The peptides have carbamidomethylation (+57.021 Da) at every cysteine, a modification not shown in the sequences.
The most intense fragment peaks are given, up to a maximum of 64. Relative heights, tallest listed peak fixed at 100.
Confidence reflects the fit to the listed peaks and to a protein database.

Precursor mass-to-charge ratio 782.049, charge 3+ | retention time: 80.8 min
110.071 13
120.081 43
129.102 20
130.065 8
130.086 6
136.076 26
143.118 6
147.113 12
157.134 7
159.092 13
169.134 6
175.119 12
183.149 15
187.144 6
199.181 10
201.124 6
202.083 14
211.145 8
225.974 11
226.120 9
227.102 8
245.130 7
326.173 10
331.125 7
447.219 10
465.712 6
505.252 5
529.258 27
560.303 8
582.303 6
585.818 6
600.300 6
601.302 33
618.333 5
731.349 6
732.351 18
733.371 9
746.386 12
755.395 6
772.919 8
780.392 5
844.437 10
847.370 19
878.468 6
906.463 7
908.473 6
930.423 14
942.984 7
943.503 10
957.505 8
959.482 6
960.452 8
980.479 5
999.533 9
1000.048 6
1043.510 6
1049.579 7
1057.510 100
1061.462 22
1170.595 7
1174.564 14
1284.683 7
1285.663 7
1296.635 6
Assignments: 1057.510 y10; 601.302 y6; 529.258 y10++; 136.076 imm. Y; 1061.462 b9; 847.370 y8; 732.351 y7; 183.149 internal PI-CO; 202.083 b2; 930.423 b8; 175.119 y1; 326.173 internal PLD; 226.120 internal PGA; 227.102 internal EP; 960.452 y9; 211.145 internal PI; 331.125 b3; 1170.595 y11; 731.349 internal PEPIYM; 600.300 internal PEPIY; 618.333 internal PIYML; 505.252 internal PIYM; 780.392 y14-H2O++
Proposed peptide: NSEPEPIYMLIPLDMPGANSR, 99%
Modified residues: none | Elemental formula: C102H162N26O33S2 | Monoisotopic mass: 2343.1239 Da | Explained intensity: 51% | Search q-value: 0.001 | Termini: one end was not made by the enzyme

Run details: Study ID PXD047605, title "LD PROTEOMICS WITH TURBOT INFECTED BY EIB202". Species sampled: Scophthalmus maximus. Sample details: material: liver lipid droplets; time: 48 hours post-injection; treatment: PBS injection (control). Protein cleavage by trypsin. The mass spectrometer used was Q Exactive HF, with HCD as the fragmentation method.